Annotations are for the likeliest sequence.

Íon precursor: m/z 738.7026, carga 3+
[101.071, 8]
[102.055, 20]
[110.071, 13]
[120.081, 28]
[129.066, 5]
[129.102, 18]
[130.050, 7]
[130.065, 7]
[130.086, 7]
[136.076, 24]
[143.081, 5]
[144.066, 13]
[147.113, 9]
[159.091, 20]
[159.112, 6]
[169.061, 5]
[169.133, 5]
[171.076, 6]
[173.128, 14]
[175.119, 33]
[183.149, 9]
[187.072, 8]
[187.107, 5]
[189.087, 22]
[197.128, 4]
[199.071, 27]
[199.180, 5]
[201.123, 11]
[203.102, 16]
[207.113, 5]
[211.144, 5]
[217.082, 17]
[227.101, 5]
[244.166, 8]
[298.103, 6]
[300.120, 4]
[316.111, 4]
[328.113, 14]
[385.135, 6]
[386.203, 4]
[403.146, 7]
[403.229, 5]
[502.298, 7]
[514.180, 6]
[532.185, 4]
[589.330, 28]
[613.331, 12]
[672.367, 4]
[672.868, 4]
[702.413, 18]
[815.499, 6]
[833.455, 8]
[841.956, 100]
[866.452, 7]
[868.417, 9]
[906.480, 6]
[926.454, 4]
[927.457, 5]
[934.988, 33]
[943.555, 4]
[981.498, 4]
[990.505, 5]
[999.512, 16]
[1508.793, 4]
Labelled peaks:
- y1 +R, 175.119
- y3 +LD, 403.229
- y4 +V, 502.298
- y5 +S, 589.330
- y6 +I, 702.413
- y7 +L, 815.499
- y8 +Q, 943.555
- y11++ +RDE, 672.367
- y14++ +PIE, 841.956
- y15++ +E, 906.480
- y16++ +G, 934.988
- y17++ +E, 999.512
- b2 +DT, 217.082
- b4 +EG, 403.146
- b5 +E, 532.185
- y3-NH3, 386.203
- y17-H2O++, 990.505
- b2-H2O, 199.071
- b3-H2O, 328.113
- b4-H2O, 385.135
- b5-H2O, 514.180
- a2, 189.087
- SV-CO internal, 159.112
- EG-H2O internal, 169.061
- IS-CO internal, 173.128
- PI-CO internal, 183.149
- EG internal, 187.072
- SV internal, 187.107
- IS internal, 201.123
- PI internal, 211.144
- EP internal, 227.101
- EGE-H2O internal, 298.103
- EGE internal, 316.111
- imm. Q, 101.071
- imm. E, 102.055
- y11++ isotope, 672.868
Top hit: DTEGEPIERDEQLISVLDR [near certain]
Modifications: none
Formula: C92H152N26O37
Bond coverage: 12 of 18
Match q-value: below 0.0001
Measured neutral mass: 2213.086 Da
Order not fixed by the main ion series: D1-T2, P6-E8, R9-E11, L17-D18

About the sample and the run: The sample under study is from Drosophila melanogaster. Enzyme: trypsin. The spectra come from Q Exactive, and fragmentation was by HCD.